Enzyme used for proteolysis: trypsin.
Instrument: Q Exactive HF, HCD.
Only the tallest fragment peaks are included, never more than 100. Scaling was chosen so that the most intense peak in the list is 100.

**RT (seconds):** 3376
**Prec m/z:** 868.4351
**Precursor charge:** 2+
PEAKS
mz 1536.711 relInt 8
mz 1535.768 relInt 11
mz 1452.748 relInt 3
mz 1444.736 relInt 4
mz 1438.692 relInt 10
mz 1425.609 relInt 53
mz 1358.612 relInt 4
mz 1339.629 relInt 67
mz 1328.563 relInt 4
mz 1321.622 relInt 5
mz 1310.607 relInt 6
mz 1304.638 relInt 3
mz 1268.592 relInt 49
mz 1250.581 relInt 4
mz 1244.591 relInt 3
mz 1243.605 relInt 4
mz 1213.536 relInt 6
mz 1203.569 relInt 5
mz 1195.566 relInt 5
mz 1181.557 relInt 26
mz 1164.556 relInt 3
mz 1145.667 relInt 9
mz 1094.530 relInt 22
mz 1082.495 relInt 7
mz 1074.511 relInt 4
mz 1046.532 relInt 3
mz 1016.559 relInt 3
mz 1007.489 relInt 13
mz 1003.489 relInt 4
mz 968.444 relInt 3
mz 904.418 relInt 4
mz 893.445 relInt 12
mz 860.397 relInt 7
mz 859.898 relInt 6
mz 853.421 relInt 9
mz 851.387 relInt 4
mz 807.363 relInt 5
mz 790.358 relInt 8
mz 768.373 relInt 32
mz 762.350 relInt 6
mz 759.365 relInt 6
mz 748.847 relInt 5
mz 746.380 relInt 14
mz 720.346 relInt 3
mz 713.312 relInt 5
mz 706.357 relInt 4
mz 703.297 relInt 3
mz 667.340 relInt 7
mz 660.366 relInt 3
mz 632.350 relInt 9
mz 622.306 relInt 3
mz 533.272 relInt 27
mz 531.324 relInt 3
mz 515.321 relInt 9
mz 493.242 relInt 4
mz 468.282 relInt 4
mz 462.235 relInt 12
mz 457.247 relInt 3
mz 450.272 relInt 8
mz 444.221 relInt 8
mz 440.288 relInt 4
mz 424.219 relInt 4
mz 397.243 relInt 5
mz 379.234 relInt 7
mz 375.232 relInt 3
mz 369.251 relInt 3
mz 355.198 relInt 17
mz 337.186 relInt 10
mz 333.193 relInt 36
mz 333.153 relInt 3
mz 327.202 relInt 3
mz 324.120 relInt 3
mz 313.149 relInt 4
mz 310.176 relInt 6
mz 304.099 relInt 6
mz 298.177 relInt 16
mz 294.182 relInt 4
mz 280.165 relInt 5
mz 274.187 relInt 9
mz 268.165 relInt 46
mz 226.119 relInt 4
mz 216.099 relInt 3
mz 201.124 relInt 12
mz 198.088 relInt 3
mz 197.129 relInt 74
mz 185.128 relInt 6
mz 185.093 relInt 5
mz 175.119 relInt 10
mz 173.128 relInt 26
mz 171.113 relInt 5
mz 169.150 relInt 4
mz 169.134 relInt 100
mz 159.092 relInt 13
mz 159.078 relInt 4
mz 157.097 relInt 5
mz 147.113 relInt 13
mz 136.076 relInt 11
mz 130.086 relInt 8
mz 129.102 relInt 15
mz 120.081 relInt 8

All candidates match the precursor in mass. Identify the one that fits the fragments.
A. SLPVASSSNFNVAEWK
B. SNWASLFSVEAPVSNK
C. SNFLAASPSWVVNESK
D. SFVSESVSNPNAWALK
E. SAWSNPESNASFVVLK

The peptide is SLPVASSSNFNVAEWK (A).

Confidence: high
Peak identities:
F immonium	120.08
y1-18	129.10
y1-17	130.09
y1	147.11
int(AS)	159.08
W immonium	159.09
int(PV-28)	169.13
int(VA)	171.11
a2	173.13
int(PV)	197.13
b2	201.12
int(PVA)	268.17
b3-18	280.17
b3	298.18
y2	333.19
int(PVAS)	355.20
a4	369.25
b4-18	379.23
b4	397.24
a5	440.29
y3-18	444.22
b5-18	450.27
y3	462.24
b5	468.28
y4	533.27
y5	632.35
y6	746.38
y14-18(2+)	759.37
y14(2+)	768.37
y7	893.45
y8	1007.49
y9	1094.53
y10	1181.56
y11-18	1250.58
y11	1268.59
y12-18	1321.62
y12	1339.63
y13	1438.69
y14	1535.77